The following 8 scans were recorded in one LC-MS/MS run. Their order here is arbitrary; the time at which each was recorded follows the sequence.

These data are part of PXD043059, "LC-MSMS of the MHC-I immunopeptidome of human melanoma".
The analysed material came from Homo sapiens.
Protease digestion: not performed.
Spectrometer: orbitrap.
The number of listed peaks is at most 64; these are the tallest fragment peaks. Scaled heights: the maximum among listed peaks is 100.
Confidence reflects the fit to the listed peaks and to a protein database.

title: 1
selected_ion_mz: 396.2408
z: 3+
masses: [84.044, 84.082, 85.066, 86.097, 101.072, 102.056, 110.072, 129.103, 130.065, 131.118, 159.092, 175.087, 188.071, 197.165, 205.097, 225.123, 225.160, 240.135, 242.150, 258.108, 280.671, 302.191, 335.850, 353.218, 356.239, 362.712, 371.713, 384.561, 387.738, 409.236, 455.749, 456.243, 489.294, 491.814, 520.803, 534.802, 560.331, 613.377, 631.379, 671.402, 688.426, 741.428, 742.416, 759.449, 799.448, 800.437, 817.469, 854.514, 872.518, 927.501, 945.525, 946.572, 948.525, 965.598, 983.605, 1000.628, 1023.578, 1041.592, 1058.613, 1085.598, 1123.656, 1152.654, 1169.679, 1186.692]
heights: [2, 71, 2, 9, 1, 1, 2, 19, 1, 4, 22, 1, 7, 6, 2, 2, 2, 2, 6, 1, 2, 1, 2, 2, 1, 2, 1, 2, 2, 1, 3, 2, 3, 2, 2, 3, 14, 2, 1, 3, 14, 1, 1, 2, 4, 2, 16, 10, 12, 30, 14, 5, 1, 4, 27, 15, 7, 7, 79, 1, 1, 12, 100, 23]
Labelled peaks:
y1	205.097
y3	489.294
y4	560.331
y4++	280.671
y5	688.426
y6	817.469
y6++	409.236
y7	945.525
y8	1058.613
b7	854.514
b8++	491.814
y5-NH3	671.402
y6-NH3	800.437
y8-NH3	1041.592
y8-H2O++	520.803
b2-NH3	225.160
b3-NH3	353.218
b8-NH3	965.598
internal-LQ	242.150
internal-QE	258.108
internal-KAR	356.239
imm E-H2O	84.044
imm K-NH3	84.082
imm L/I	86.097
imm Q	101.072
imm E	102.056
imm W	159.092
Top hit: KLQEKARKW
Reliability: secure
Not ruled out: none
Retention time: 17.6 min

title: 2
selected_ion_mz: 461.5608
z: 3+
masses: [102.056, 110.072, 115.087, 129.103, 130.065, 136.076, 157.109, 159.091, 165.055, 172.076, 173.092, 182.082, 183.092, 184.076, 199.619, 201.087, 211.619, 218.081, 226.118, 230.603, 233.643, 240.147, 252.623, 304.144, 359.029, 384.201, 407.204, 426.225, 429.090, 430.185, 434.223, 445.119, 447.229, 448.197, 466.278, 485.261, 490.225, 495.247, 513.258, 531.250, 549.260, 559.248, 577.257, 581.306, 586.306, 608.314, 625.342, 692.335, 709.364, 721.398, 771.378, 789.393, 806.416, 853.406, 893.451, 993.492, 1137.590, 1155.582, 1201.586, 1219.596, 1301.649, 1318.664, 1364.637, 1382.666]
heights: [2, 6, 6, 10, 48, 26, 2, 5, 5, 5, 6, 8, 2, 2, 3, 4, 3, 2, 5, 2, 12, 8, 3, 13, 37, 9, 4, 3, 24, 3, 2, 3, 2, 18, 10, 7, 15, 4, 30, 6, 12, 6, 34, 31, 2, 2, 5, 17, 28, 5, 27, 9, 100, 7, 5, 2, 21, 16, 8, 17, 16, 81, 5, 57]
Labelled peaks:
y1	182.082
y3	466.278
y3++	233.643
y4	581.306
y5	709.364
y6	806.416
y7	893.451
y7++	447.229
b2	304.144
b3	490.225
b4	577.257
b9	1201.586
y5-NH3	692.335
y6-NH3	789.393
b2-CH4SO	240.147
b3-CH4SO	426.225
b4-CH4SO	513.258
b4-H2O	559.248
b9-CH4SO	1137.590
a4	549.260
p	1382.666
internal-PQDRK	625.342
imm Y	136.076
imm W	159.091
Top hit: RM[Oxidation]WSPQDRKY
Reliability: secure
Not ruled out: none
Retention time: 29.0 min

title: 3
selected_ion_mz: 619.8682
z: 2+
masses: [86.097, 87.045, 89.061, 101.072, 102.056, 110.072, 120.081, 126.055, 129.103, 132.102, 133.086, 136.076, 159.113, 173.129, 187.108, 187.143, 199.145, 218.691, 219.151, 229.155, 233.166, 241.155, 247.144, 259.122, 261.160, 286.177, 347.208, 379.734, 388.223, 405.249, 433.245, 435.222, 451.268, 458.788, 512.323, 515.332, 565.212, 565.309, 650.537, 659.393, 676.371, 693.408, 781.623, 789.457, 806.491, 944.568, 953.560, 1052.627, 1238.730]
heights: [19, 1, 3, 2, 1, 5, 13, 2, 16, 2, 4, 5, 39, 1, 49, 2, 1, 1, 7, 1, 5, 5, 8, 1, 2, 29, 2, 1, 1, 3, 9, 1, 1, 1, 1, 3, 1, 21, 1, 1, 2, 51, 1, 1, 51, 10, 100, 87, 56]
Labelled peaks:
y3	451.268
y4	565.309
y5	693.408
y5++	347.208
y6	806.491
y7	953.560
y8	1052.627
b2	187.108
b3	286.177
b4	433.245
b8	944.568
y6-NH3	789.457
a2	159.113
a4	405.249
p	1238.730
internal-VV	199.145
internal-VF-CO	219.151
internal-FI-CO	233.166
internal-VF	247.144
internal-FI	261.160
imm L/I	86.097
imm F	120.081
imm Y	136.076
Top hit: SVVFIKNRLY
Reliability: secure
Not ruled out: none
Retention time: 61.8 min

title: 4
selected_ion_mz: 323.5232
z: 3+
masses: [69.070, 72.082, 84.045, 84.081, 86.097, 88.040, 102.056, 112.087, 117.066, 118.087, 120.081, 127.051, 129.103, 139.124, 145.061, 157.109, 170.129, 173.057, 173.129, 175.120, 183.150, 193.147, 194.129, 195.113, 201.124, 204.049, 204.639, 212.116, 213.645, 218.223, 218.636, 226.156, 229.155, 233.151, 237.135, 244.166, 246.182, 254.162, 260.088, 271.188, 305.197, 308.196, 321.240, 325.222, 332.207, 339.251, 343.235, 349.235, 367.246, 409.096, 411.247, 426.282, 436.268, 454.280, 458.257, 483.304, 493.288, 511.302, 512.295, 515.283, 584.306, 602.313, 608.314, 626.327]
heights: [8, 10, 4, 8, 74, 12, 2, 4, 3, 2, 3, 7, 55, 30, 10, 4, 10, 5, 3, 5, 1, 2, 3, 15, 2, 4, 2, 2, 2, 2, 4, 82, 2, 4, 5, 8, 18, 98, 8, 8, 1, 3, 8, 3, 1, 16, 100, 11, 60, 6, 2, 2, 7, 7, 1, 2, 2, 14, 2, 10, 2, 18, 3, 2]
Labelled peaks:
y1	118.087
y2	246.182
y3	343.235
y4	458.257
y5	515.283
y6	602.313
b2	254.162
b3	367.246
b4	454.280
b5	511.302
b6	626.327
y2-NH3	229.155
y3-H2O	325.222
y6-H2O	584.306
b2-NH3	237.135
b3-H2O	349.235
b3-H2O++	175.120
b4-H2O	436.268
b4-H2O++	218.636
b5-H2O	493.288
b6-H2O	608.314
a3	339.251
a4	426.282
a5	483.304
internal-SG-CO	117.066
internal-SG-H2O	127.051
internal-SG	145.061
internal-GD	173.057
internal-IS-CO	173.129
internal-IS	201.124
internal-PK	226.156
internal-SGD	260.088
imm V	72.082
imm K-NH3	84.081
imm L/I	86.097
imm D	88.040
imm R-NH3	112.087
Top hit: RPISGDPKV
Reliability: secure
Not ruled out: none
Retention time: 27.7 min

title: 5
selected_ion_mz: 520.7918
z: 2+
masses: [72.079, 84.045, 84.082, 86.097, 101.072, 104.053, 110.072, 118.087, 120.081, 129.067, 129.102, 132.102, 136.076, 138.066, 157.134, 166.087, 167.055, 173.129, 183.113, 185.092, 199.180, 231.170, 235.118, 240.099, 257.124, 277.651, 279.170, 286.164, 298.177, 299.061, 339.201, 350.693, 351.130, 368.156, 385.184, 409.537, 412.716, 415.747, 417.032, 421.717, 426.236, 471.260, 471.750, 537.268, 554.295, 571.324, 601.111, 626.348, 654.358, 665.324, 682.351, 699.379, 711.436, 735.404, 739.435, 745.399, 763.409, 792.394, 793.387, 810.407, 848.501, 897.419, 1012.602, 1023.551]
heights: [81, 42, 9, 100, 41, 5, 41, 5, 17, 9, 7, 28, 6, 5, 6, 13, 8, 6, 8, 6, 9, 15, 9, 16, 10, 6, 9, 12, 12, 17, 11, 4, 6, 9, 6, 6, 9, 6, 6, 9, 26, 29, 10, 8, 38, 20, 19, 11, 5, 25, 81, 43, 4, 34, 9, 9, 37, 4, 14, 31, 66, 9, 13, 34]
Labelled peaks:
y1	132.102
y2	231.170
b2	185.092
b3	298.177
b4	426.236
b5	554.295
b6	682.351
b7	810.407
b5-NH3	537.268
b6-NH3	665.324
b7-H2O	792.394
b7-NH3	793.387
a6	654.358
internal-PLQ	339.201
internal-QQQ	385.184
imm V	72.079
imm Q-NH3	84.045
imm L/I	86.097
imm Q	101.072
Top hit: SPLQQQQVL
Reliability: secure
Not ruled out: none
Retention time: 59.9 min

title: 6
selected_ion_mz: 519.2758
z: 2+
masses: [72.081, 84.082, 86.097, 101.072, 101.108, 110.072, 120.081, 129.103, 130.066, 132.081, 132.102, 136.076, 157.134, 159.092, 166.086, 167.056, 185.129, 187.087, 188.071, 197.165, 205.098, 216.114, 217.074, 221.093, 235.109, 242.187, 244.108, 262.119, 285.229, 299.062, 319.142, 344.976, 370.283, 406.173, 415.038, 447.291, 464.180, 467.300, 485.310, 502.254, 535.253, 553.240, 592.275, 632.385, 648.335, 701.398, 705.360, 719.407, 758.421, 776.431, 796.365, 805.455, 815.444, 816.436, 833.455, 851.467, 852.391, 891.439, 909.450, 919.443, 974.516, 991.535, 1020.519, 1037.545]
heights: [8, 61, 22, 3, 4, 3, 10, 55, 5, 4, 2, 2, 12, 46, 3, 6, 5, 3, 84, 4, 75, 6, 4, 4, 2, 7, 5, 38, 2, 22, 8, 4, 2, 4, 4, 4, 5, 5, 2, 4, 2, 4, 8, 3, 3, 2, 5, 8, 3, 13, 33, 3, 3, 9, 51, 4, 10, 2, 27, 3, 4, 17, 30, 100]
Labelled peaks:
y1	205.098
y2	262.119
y3	319.142
y4	406.173
y5	553.240
y7	796.365
y8	909.450
b2	242.187
b3	370.283
b4	485.310
b5	632.385
b6	719.407
b7	776.431
b8	833.455
y1-H2O	187.087
y2-H2O	244.108
y8-H2O	891.439
b4-H2O	467.300
b6-H2O	701.398
b7-H2O	758.421
b8-H2O	815.444
a1	101.108
a8	805.455
p	1037.545
internal-FS	235.109
imm K-NH3	84.082
imm L/I	86.097
imm F	120.081
imm W	159.092
Top hit: KLKDFSGGW
Reliability: secure
Not ruled out: none
Retention time: 52.4 min

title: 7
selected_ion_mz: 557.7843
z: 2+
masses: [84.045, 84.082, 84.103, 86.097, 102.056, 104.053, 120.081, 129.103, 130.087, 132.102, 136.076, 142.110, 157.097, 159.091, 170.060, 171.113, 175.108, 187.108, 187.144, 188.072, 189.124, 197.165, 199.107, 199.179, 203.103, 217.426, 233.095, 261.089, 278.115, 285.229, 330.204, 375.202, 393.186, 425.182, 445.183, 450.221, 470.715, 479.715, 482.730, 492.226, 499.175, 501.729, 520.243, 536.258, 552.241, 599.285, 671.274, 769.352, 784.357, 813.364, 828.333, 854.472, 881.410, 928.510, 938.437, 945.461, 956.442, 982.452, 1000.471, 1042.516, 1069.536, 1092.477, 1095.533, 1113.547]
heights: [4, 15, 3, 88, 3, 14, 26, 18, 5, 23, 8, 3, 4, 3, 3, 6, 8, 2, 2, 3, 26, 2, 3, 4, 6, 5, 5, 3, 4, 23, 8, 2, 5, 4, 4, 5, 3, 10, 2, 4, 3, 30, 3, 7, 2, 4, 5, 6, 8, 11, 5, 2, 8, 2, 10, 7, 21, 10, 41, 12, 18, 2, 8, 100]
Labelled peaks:
y1	132.102
y2	189.124
y7	854.472
b2	261.089
b4	552.241
b6	813.364
y2-H2O	171.113
a2	233.095
internal-NFL	375.202
internal-YNF	425.182
imm E-H2O	84.045
imm K-NH3	84.082
imm L/I	86.097
imm E	102.056
imm M	104.053
imm F	120.081
imm Y	136.076
Top hit: MEKYNFLGI
Reliability: secure
Not ruled out: none
Retention time: 82.8 min

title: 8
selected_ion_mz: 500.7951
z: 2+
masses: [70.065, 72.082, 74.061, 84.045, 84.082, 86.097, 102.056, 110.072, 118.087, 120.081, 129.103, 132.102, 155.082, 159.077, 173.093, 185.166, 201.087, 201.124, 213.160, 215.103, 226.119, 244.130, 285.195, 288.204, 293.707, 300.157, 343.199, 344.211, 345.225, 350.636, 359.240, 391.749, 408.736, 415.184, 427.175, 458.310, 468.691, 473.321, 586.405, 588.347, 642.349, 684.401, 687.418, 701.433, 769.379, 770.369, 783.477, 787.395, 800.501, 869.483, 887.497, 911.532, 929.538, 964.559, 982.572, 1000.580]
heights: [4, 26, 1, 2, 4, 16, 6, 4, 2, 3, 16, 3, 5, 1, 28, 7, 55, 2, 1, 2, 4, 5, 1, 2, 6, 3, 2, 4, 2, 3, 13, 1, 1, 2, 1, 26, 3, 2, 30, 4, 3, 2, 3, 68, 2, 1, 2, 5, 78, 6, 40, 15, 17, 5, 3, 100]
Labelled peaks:
y1	132.102
y2	288.204
y3	359.240
y4	458.310
y5	586.405
y5++	293.707
y6	701.433
y7	800.501
y8	929.538
b2	201.087
b3	300.157
b4	415.184
b6	642.349
b8	869.483
y5-NH3++	285.195
y6-NH3	684.401
y7-NH3	783.477
y7-H2O++	391.749
y8-H2O	911.532
a2	173.093
p	1000.580
internal-VD	215.103
internal-DK	244.130
internal-VDK	343.199
imm V	72.082
imm E-H2O	84.045
imm K-NH3	84.082
imm L/I	86.097
imm E	102.056
Top hit: AEVDKVARL
Reliability: secure
Not ruled out: none
Retention time: 41.1 min